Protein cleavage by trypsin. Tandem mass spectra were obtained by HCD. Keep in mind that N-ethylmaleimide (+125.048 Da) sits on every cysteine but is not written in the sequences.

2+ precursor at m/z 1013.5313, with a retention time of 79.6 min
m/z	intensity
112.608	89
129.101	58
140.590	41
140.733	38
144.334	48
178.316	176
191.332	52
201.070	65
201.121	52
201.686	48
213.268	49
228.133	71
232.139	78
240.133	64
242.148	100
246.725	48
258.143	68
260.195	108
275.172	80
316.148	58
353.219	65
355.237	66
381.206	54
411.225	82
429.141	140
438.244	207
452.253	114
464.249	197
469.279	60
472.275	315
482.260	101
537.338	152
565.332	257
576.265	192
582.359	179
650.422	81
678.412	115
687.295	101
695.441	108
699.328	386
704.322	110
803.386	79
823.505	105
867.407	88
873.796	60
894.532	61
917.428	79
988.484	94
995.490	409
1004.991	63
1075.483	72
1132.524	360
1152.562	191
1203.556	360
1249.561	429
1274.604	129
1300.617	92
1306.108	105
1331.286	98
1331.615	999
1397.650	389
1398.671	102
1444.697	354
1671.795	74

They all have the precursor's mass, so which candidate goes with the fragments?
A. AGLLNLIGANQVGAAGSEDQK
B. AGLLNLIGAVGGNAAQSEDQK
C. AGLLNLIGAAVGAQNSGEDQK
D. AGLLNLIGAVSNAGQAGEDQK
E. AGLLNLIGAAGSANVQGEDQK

E; AGLLNLIGAAGSANVQGEDQK. Per candidate, the matched b and y ions number 11 for A, 11 for B, 14 for C, 12 for D and 19 for E.

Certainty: confident
Labelled peaks:
m/z 275.172: y2
m/z 576.265: y5
m/z 704.322: y6
m/z 803.386: y7
m/z 917.428: y8
m/z 988.484: y9
m/z 1075.483: y10
m/z 1132.524: y11
m/z 1203.556: y12
m/z 1274.604: y13
m/z 1331.615: y14
m/z 1444.697: y15
m/z 242.148: b3
m/z 355.237: b4
m/z 469.279: b5
m/z 582.359: b6
m/z 695.441: b7
m/z 823.505: b9
m/z 894.532: b10
m/z 129.101: y1-H2O
m/z 258.143: y2-NH3
m/z 687.295: y6-NH3
m/z 452.253: b5-NH3
m/z 565.332: b6-NH3
m/z 678.412: b7-NH3
m/z 228.133: LN internal